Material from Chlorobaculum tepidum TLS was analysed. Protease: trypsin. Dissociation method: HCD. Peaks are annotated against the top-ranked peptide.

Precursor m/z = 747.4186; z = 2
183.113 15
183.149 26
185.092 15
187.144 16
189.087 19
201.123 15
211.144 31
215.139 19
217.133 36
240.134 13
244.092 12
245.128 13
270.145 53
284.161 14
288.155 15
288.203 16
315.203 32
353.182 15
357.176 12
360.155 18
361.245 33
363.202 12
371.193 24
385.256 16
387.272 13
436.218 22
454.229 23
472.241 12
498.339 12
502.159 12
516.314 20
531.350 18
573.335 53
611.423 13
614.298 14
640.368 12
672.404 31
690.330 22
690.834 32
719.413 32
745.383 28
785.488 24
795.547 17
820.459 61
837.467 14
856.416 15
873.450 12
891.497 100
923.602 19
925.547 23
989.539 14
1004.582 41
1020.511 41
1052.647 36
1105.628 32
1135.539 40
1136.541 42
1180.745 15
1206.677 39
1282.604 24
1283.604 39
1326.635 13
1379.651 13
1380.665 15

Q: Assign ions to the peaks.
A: 189.09 is b2, 270.15 is b3-H2O, 288.16 is b3, 361.25 is y3, 371.19 is b4-H2O, 472.24 is b5-H2O, 531.35 is y5, 719.41 is y7, 820.46 is y8, 891.50 is y9, 1004.58 is y10, 1020.51 is b11, 1105.63 is y11, 1206.68 is y12

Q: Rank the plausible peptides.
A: TSVTTIATGMGITLK
Confidence in the match: 99%
Further peaks fit a co-eluting peptide: LNEM(+15.99)GM(+15.99)LVGEIVR, 2+, precursor 746.88. Ions: 357.18 is b3, 387.27 is y3, 516.31 is y4, 573.34 is y5, 672.40 is y6, 785.49 is y7, 989.54 is y9